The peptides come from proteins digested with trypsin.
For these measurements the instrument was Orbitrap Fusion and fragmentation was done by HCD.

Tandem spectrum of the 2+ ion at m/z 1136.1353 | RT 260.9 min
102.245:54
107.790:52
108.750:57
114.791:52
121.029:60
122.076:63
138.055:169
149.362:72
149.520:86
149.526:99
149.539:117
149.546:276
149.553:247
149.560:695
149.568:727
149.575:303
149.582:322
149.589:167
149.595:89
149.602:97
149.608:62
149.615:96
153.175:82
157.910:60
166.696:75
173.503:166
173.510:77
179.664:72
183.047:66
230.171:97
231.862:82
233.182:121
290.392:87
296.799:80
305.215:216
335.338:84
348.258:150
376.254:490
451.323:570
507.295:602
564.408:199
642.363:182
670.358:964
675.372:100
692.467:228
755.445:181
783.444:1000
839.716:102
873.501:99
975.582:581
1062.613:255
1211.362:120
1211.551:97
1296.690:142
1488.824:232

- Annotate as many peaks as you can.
  305.215: tag ion, 348.258: a1, 376.254: b1, 451.323: y1, 507.295: b2, 564.408: y2, 642.363: a3, 670.358: b3, 692.467: y3, 755.445: a4, 783.444: b4, 975.582: y6, 1062.613: y7, 1296.690: b9, 1488.824: y11

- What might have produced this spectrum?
  - [TMTpro]-AMYLPDTLSPADQLK[TMTpro] | 0.99

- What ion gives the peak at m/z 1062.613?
  The signal at m/z 1062.613 is annotated y7: the last 7 residues (SPADQLK), charge 1+.

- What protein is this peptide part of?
  Mitochondrial proton/calcium exchanger protein (Letm1, Q9Z2I0), residues 419 to 433.